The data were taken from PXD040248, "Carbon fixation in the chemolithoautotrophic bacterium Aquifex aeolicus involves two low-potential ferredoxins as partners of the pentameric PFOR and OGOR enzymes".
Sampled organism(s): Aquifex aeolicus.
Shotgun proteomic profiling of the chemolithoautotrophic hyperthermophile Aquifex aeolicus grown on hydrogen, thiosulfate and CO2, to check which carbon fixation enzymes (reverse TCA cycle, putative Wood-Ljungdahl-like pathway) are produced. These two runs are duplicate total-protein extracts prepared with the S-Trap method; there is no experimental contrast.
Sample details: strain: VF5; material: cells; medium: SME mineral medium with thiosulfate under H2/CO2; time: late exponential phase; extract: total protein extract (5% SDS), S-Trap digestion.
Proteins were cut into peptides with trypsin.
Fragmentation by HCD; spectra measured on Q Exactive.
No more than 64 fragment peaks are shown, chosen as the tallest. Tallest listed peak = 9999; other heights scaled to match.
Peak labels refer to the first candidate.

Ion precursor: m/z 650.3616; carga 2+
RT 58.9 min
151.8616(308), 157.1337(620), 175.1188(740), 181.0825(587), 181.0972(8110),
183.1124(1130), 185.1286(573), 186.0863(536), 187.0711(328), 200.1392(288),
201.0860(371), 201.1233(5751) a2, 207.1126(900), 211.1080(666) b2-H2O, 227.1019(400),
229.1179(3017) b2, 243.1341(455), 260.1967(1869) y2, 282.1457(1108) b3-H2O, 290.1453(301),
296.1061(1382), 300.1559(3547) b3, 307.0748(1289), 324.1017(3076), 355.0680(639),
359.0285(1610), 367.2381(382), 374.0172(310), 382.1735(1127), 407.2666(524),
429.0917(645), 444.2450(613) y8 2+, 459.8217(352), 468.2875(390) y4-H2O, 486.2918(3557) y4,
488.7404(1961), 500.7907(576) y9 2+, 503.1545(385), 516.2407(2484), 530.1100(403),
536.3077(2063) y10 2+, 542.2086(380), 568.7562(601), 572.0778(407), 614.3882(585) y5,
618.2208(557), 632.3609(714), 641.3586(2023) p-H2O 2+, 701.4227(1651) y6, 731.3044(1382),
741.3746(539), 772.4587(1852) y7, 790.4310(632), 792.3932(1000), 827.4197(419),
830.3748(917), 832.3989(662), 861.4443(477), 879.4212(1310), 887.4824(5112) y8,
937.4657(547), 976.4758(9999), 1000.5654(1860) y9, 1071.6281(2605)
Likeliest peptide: EVALDASKPEIK (almost certain)
Modifications: none | Formula: C57H98N14O20 | Share of listed intensity explained: 40% | Cleavages seen: 8 of 11 | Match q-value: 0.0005 | Source protein: Large ribosomal subunit protein uL23 (rplW, O66433) | Position in protein: 32-43 | Precursor neutral mass: 1298.709 Da | Order not shown by the fragments: E1-V2, P9-E10, I11-K12